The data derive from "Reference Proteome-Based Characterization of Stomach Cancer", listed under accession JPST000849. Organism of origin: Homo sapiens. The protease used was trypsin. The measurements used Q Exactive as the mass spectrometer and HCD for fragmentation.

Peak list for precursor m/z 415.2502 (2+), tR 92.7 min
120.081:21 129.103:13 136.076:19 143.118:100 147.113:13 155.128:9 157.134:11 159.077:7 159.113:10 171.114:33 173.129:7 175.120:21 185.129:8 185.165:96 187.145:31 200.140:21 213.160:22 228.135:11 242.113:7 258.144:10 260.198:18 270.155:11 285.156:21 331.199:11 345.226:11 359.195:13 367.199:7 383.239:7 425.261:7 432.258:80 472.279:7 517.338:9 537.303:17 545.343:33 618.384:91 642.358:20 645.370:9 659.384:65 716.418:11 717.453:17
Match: GLNISAVR
Estimated confidence: fairly high
Modified residues: none | Formula: C35H64N12O11 | Calculated monoisotopic mass: 828.4818 Da | Precursor error: +4.9 ppm | Intensity explained: 46% | Neutral mass: 828.486 Da | Residues the ladder does not order: G1-L2, A6-V7
Annotated peaks: {"175.120": "y1+", "345.226": "y3+", "432.258": "y4+", "545.343": "y5+", "659.384": "y6+", "171.114": "b2+", "285.156": "b3+", "642.358": "y6-NH3+", "143.118": "a2+", "159.077": "internal SA", "200.140": "internal LN-CO", "228.135": "internal LN", "258.144": "internal SAV"}